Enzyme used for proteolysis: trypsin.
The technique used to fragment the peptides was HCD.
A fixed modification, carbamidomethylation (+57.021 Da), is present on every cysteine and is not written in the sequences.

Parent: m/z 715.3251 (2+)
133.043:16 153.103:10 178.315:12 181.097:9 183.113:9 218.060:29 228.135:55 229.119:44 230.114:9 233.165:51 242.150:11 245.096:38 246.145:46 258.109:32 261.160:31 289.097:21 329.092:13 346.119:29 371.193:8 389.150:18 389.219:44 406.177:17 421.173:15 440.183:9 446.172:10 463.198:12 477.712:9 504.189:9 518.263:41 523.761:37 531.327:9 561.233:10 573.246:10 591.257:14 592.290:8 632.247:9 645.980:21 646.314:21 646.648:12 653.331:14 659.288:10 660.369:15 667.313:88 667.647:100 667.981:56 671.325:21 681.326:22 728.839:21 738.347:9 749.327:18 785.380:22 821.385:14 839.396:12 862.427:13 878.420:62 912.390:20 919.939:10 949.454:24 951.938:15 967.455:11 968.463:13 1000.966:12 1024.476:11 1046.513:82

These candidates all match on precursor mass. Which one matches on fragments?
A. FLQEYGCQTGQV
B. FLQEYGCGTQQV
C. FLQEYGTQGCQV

Candidate C. Totals of matched b and y ions: 8 for A, 8 for B and 14 for C.

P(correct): 99%
Fragment annotation: 133.04: imm C(cam), 228.14: y2-H2O+, 229.12: y2-NH3+, 233.17: a2+, 246.15: y2+, 261.16: b2+, 346.12: internal-QGC, 371.19: internal-LQE, 389.15: y3-NH3+, 389.22: b3+, 406.18: y3+, 421.17: internal-QEY, 446.17: y4-NH3+, 463.20: y4+, 518.26: b4+, 591.26: y5+, 653.33: a5+, 681.33: b5+, 738.35: b6+, 749.33: y7+, 821.39: b7-H2O+, 839.40: b7+, 912.39: y8+, 967.46: b8+, 968.46: b8+ iso1, 1024.48: b9+